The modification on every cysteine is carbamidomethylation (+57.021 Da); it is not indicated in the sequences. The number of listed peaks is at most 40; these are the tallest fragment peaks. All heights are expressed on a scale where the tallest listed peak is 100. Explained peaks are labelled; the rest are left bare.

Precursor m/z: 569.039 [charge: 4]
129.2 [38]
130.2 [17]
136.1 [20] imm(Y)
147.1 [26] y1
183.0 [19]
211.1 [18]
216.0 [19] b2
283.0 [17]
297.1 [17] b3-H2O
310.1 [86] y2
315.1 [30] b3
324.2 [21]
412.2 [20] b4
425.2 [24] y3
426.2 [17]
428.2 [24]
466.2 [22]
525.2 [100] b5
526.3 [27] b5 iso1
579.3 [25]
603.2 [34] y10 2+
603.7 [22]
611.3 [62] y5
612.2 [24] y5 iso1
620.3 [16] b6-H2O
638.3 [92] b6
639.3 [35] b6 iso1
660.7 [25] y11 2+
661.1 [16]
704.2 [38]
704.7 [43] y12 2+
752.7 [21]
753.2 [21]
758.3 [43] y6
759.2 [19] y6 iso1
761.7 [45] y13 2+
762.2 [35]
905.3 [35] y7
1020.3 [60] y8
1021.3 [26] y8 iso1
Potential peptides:
* SKVPILLDSN(deam)GKDFFGEDYK - 90%
Mods: deamidation on N10
Chemical formula: C104H157N23O34
Intensity explained: 71%
Bond coverage: 16 of 19
Species: Trichodesmium erythraeum
Observed mass: 2272.127 Da
Residues whose order the peaks leave open: S1-K2, G11-K12, G16-E17

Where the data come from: The origin of the sample is Trichodesmium erythraeum IMS101. Sample details: strain: IMS101. Digestion was done with trypsin. Instrument: Orbitrap Fusion. Low-resolution MS/MS; allow 0.5 m/z on fragment masses.